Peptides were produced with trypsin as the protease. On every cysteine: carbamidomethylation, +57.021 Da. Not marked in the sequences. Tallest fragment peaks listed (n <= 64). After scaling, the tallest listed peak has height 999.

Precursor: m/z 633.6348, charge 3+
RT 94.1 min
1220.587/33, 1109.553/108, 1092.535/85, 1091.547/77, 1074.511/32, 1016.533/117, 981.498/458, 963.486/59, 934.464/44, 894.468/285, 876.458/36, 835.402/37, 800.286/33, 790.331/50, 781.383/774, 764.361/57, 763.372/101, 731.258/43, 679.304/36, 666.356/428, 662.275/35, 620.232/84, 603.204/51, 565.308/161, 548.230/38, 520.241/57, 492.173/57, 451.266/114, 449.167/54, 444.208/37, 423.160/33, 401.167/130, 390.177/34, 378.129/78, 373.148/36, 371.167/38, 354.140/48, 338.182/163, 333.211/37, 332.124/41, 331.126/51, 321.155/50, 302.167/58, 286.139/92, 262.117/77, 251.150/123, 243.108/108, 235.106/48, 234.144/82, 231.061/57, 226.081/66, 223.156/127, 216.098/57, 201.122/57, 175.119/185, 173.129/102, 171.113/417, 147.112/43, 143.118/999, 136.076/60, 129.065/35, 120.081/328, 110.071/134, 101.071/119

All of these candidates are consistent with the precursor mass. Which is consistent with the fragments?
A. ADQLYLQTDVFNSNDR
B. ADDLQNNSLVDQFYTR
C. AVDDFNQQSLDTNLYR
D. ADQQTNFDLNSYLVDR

Answer: C, AVDDFNQQSLDTNLYR.

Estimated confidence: 99%
Peak identities:
175.119 → y1
338.182 → y2
451.266 → y3
565.308 → y4
666.356 → y5
781.383 → y6
894.468 → y7
981.498 → y8
1109.553 → y9
171.113 → b2
286.139 → b3
401.167 → b4
548.230 → b5
662.275 → b6
790.331 → b7
321.155 → y2-NH3
763.372 → y6-H2O
764.361 → y6-NH3
876.458 → y7-H2O
963.486 → y8-H2O
1091.547 → y9-H2O
1092.535 → y9-NH3
1220.587 → y10-NH3
143.118 → a2
520.241 → a5
173.129 → SL-CO internal
201.122 → SL internal
216.098 → QS internal
231.061 → DD internal
243.108 → NQ internal
262.117 → FN internal
331.126 → DTN internal
371.167 → NQQ internal
378.129 → DDF internal
390.177 → FNQ internal
444.208 → QSLD internal
492.173 → DDFN internal
101.071 → Q immonium
120.081 → F immonium
136.076 → Y immonium